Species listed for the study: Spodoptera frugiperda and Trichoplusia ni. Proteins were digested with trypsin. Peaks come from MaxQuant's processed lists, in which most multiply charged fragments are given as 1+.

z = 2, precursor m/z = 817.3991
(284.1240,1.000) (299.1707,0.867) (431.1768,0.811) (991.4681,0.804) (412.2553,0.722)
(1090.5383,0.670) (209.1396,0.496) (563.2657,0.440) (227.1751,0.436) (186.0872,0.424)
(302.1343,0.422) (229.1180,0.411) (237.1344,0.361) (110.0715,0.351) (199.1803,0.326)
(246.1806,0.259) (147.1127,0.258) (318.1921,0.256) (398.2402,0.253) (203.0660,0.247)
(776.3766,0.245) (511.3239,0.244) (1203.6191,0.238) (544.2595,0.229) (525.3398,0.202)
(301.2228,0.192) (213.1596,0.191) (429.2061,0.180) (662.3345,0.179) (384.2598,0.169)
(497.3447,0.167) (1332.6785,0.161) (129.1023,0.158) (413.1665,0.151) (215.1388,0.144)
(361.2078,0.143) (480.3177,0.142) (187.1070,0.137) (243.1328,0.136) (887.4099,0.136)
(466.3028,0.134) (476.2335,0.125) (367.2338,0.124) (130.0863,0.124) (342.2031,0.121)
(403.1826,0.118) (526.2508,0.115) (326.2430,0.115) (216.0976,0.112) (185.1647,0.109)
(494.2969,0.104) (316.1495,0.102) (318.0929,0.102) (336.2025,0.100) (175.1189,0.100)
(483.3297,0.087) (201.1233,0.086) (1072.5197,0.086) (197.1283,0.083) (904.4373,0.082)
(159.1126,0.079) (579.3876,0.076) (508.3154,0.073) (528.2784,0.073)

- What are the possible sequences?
  DSVEIVSQNVSDDVK, 0.99

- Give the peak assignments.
  b3-H2O	284.1240
b4	431.1768
y9	991.4681
y10	1090.5383
y5	563.2657
b3	302.1343
internal-VE	229.1180
y2	246.1806
y1	147.1127
b2	203.0660
y7	776.3766
y11	1203.6191
b5	544.2595
internal-IV	213.1596
internal-VSQN	429.2061
y6	662.3345
y1-H2O	129.1023
b4-H2O	413.1665
internal-EI-CO	215.1388
y3	361.2078
internal-SV	187.1070
internal-EI	243.1328
y8-NH3	887.4099
y4	476.2335
y1-NH3	130.0863
internal-VEI	342.2031
a4	403.1826
b5-H2O	526.2508
internal-SQ	216.0976
internal-IV-CO	185.1647
internal-SVE	316.1495
internal-SDD	318.0929
internal-VE-CO	201.1233
y10-H2O	1072.5197
y8	904.4373
internal-SV-CO	159.1126